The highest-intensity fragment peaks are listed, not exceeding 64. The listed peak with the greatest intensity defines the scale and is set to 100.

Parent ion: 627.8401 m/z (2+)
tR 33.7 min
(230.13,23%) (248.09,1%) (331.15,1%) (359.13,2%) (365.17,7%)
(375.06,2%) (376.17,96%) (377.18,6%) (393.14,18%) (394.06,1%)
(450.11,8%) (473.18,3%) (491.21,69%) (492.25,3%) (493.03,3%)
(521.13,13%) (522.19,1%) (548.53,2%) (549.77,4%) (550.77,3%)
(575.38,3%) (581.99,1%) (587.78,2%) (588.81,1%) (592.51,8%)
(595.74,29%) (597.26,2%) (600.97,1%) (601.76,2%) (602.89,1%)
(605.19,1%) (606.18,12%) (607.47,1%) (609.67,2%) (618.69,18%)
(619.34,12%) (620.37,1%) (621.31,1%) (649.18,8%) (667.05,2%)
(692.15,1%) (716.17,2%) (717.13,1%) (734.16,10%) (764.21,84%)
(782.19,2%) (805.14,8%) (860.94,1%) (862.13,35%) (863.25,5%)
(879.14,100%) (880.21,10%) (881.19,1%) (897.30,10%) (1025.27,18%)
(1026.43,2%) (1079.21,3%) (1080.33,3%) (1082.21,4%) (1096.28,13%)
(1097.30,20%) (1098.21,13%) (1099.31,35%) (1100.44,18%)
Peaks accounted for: 376.17 [y1 +K(+229.16)] | 491.21 [y2 +D] | 606.18 [y3 +D] | 734.16 [y4 +Q] | 805.14 [y5 +A] | 862.13 [y6 +G] | 393.14 [b1 +(+229.16)-Y] | 450.11 [b2 +G] | 521.13 [b3 +A] | 649.18 [b4 +Q] | 764.21 [b5 +D] | 879.14 [b6 +D] | 359.13 [y1-NH3] | 473.18 [y2-H2O] | 365.17 [a1] | 618.69 [precursor-H2O 2+] | 377.18 [y1 iso1] | 394.06 [b1 iso1] | 492.25 [y2 iso1] | 522.19 [b3 iso1] | 863.25 [y6 iso1] | 880.21 [b6 iso1]
First choice: (+229.16)-YGAQDDK(+229.16), 0.99
Modified residues: a TMT 6/10/11-plex tag on the N-terminus and a TMT 6/10/11-plex tag on K7 | Formula: C49[13C]8H89N11[15N]2O18 | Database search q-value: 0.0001 | Protein match: Glutamate receptor ionotropic, kainate 3 (Grik3, B1AS29) | Position in protein: 491-497 | Species: Mus musculus | Precursor neutral mass: 1253.666 Da | Stretches of unproven order: none

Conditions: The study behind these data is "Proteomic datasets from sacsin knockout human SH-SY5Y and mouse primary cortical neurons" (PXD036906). Taxonomy: Mus musculus. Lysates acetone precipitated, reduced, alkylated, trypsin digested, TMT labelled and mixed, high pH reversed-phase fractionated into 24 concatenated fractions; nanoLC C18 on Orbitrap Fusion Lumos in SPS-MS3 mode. The peptides result from digestion with trypsin. Peptides were fragmented with CID. MS2 resolution: low (0.5 m/z tolerance).